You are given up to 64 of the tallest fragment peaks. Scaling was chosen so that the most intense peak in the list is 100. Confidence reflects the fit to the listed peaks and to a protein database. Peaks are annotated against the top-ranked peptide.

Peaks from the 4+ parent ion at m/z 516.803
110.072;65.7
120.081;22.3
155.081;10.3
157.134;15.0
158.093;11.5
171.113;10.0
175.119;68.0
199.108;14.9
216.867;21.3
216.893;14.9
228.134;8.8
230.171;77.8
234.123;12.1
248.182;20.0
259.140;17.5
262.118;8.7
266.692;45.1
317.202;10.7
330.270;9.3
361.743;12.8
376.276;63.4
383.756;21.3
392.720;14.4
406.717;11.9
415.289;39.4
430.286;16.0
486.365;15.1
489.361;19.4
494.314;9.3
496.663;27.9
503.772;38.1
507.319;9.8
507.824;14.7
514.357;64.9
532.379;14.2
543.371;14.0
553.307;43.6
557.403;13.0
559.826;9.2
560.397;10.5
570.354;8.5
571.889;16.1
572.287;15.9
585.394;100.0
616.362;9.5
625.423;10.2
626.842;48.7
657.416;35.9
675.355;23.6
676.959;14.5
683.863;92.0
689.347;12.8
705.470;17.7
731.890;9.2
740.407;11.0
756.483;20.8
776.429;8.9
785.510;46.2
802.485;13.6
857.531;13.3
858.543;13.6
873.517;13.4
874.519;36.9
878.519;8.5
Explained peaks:
- y1+, 175.119
- y2+, 532.379
- y2++, 266.692
- y6++, 503.772
- y7++, 553.307
- y8++, 626.842
- y9++, 683.863
- y10++, 740.407
- b2+, 415.289
- b3+, 514.357
- b4+, 585.394
- y1-NH3+, 158.093
- y9-NH3++, 675.355
- y10-NH3++, 731.890
- a1+, 330.270
- a3+, 486.365
- int VA, 171.113
- int IN, 228.134
- int NF-CO, 234.123
- int NF, 262.118
- imm. F, 120.081
- whole tag, 230.171
Sequence: K[TMT6plex]GVAINFVTEEDK[TMT6plex]R, 98%
Modifications: a TMT 6/10/11-plex tag on K1 and a TMT 6/10/11-plex tag on K13 | Theoretical neutral mass: 2063.1781 Da | Bond coverage: 9 of 13 | Source protein: Eukaryotic initiation factor 4A-II (Eif4a2, Q5RKI1) | Measured neutral mass: 2063.183 Da | Order not fixed by the main ion series: K1-G2, T9-D12

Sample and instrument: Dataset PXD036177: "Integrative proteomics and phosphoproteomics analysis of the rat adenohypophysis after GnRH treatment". Biological source: Rattus norvegicus. Protease used: trypsin. Acquisition details: instrument Q Exactive HF, fragmentation HCD.